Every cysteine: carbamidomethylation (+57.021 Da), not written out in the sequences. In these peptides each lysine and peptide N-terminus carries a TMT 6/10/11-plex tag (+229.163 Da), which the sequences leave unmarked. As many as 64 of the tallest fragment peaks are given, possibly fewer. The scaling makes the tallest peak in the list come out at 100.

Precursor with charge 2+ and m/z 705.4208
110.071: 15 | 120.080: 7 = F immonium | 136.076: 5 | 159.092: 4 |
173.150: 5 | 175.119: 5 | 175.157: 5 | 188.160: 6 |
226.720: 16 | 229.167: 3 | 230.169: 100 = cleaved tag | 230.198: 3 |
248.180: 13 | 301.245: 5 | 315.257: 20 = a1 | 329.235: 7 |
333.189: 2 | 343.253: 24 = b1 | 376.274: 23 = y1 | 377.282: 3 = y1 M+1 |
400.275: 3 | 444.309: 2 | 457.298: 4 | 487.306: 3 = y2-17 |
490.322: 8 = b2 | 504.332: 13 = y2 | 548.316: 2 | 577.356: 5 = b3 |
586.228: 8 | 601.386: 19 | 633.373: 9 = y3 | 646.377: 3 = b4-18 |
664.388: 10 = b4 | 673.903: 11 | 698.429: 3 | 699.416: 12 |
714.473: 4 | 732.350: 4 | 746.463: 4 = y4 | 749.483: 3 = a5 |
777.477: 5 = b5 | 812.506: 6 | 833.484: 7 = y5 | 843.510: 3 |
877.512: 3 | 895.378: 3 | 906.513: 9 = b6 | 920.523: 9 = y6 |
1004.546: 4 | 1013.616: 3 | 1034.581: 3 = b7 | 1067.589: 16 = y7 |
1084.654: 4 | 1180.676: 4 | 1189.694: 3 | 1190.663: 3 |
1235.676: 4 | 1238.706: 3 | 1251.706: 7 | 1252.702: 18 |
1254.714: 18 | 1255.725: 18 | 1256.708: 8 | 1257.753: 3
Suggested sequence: IFSSIEQK (0.99)
Mods: only the fixed ones; Formula: C59[13C]8H110N12[15N]2O18; Calculated monoisotopic mass: 1408.8332 Da; Intensity explained: 50%; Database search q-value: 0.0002; Order not shown by the fragments: none

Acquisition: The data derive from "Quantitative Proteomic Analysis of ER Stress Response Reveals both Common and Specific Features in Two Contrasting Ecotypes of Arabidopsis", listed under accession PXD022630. The sample comes from Arabidopsis thaliana. The study compares the proteome response to endoplasmic reticulum stress, induced by tunicamycin, in seedlings of two Arabidopsis ecotypes (Col and Ler) differing in stress sensitivity, with a bzip28 bzip60 double mutant in the Col background as a further control. Untreated and treated seedlings were analysed in three biological replicates using TMT isobaric labelling, so each run holds a mix of conditions. Digestion of the proteins employed trypsin. Instrument and fragmentation method: Q Exactive, HCD.